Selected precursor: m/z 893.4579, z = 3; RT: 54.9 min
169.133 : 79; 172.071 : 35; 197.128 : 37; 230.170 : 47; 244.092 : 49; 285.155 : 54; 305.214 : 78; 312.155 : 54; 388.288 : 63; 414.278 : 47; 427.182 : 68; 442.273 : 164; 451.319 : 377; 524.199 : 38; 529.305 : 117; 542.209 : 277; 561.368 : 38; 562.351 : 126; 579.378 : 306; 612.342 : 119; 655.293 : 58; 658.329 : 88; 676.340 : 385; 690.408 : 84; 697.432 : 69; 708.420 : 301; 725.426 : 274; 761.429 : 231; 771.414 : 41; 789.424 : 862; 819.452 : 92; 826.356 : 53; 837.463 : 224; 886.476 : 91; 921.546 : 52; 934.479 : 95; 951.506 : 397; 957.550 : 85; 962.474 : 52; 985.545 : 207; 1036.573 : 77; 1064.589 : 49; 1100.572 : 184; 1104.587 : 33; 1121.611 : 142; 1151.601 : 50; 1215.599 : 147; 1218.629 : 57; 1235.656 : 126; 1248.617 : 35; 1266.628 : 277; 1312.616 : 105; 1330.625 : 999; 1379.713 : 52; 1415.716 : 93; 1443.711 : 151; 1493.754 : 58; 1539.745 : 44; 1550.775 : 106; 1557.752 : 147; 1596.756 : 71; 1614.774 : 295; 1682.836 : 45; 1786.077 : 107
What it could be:
1) [+304.2071]-HSM[+15.9949]LPVDDDINGLNEEQK[+304.2071] (99%)
Formula: C101[13C]14H186N26[15N]4O40S; Calculated mass: 2677.3514 Da; Explained intensity: 95%; Taxon: Rattus norvegicus; Measured neutral mass: 2677.352 Da; Specificity: one end was not made by the enzyme
Fragment ions:
ion	m/z
y1	451.319
y2	579.378
y3	708.420
y4	837.463
y5	951.506
y6	1064.589
y7	1121.611
y8	1235.656
b1	442.273
b2	529.305
b3	676.340
b4	789.424
b5	886.476
b6	985.545
b7	1100.572
b8	1215.599
b9	1330.625
b10	1443.711
b11	1557.752
b12	1614.774
y2-H2O	561.368
y2-NH3	562.351
y3-H2O	690.408
y4-H2O	819.452
y5-NH3	934.479
y7-NH3	1104.587
y8-NH3	1218.629
b3-CH4SO	612.342
b3-H2O	658.329
b4-CH4SO	725.426
b4-H2O	771.414
b6-CH4SO	921.546
b7-CH4SO	1036.573
b8-CH4SO	1151.601
b9-CH4SO	1266.628
b9-H2O	1312.616
b10-CH4SO	1379.713
b11-CH4SO	1493.754
b11-H2O	1539.745
b12-CH4SO	1550.775
b12-H2O	1596.756
a1	414.278
a4	761.429
a6	957.550
a10	1415.716
int. PV-CO	169.133
int. NG	172.071
int. PV	197.128
int. NE	244.092
int. ING	285.155
int. PVD	312.155
int. PVDD	427.182
int. PVDDD	542.209
int. PVDDDI	655.293
whole tag	305.214

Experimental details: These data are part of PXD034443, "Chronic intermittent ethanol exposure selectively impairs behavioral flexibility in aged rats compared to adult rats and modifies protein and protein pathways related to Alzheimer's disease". Species: Rattus norvegicus. Sample details: material: hippocampus; time: aged (70 weeks old at start); tmt mix: ethanol gavage and water gavage rats; fraction: 11. The protease used was trypsin. The mass spectrometer used for acquisition was Q Exactive HF.